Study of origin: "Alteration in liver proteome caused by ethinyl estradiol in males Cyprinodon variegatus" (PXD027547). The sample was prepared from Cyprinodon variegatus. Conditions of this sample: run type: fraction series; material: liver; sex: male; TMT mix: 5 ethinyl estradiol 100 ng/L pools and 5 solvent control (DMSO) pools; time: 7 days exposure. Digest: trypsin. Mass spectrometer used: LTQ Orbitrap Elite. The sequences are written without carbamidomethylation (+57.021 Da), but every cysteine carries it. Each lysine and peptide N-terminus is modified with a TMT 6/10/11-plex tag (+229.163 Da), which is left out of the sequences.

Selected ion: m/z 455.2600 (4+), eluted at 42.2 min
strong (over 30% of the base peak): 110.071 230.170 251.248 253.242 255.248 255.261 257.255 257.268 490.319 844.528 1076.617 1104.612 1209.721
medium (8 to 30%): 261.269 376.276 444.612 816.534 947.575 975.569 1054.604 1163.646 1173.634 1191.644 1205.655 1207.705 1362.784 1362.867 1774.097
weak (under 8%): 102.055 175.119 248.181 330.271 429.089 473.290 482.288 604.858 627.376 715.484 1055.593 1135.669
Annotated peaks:
| m/z | ion |
|---|---|
| 376.276 | y1 |
| 490.319 | y2 |
| 627.376 | y3 |
| 715.484 | b2 |
| 844.528 | b3 |
| 975.569 | b4 |
| 1104.612 | b5 |
| 1191.644 | b6 |
| 473.290 | y2-NH3 |
| 1173.634 | b6-H2O |
| 816.534 | a3 |
| 947.575 | a4 |
| 1076.617 | a5 |
| 1163.646 | a6 |
| 102.055 | immonium E |
| 110.071 | immonium H |
| 230.170 | whole tag |
Proposed sequence: KQEMESHNK, probability 99%
Modified residues: only the fixed ones
Chemical formula: C69[13C]12H135N18[15N]3O23S
Share of listed intensity explained: 40%
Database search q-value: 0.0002
Order not fixed by the main ion series: K1-Q2